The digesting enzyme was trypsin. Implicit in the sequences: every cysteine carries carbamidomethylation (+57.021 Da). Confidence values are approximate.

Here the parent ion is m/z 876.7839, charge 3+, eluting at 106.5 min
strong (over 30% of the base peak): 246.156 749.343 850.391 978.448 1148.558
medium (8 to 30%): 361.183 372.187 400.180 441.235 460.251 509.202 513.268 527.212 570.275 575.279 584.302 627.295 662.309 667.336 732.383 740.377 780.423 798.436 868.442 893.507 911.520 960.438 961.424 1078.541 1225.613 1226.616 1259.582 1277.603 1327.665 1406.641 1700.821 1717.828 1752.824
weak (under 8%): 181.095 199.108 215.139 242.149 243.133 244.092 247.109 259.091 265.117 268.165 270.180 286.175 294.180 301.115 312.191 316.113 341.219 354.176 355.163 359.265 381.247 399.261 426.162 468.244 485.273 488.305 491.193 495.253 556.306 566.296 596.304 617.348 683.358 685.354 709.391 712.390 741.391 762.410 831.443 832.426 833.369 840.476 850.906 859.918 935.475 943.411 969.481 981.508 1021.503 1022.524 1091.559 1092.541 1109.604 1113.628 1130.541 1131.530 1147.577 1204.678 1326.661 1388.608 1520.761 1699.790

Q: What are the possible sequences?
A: AGDGVLATLLPTLEEGLQTSSDVDAR
Certainty: very strong, 99%
Alternatives: none close

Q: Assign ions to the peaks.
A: 181.095 y3²⁺; 199.108 internal-PT; 215.139 internal-TL; 242.149 internal-LQ; 243.133 internal-LE; 244.092 b3; 246.156 y2; 259.091 internal-EE; 268.165 internal-LAT-H2O; 270.180 internal-GVL; 286.175 internal-LAT; 294.180 internal-LPT-H2O; 301.115 b4; 312.191 internal-LPT; 316.113 internal-EEG; 341.219 internal-GVLA; 361.183 y3; 372.187 a5; 399.261 internal-LATL; 400.180 b5; 441.235 internal-PTLE; 460.251 y4; 485.273 a6; 495.253 b6-H2O; 513.268 b6; 556.306 a7; 566.296 b7-H2O; 570.275 internal-PTLEE; 575.279 y5; 584.302 b7; 627.295 internal-PTLEEG; 662.309 y6; 667.336 b8-H2O; 685.354 b8; 749.343 y7; 780.423 b9-H2O; 798.436 b9; 833.369 y8-NH3; 850.391 y8; 850.906 y16-NH3²⁺; 893.507 b10-H2O; 911.520 b10; 960.438 y9-H2O; 961.424 y9-NH3; 978.448 y9; 1130.541 y11-H2O; 1131.530 y11-NH3; 1148.558 y11; 1259.582 y12-H2O; 1277.603 y12; 1406.641 y13; 1717.828 y16

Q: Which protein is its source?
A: eIF-2-alpha kinase activator GCN1 (SMACR_07644, A0A8S8ZWV6), residues 1945 to 1970.

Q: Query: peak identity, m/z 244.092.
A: m/z 244.092 is assigned as b3, that is, the first 3 residues (AGD), charge 1+.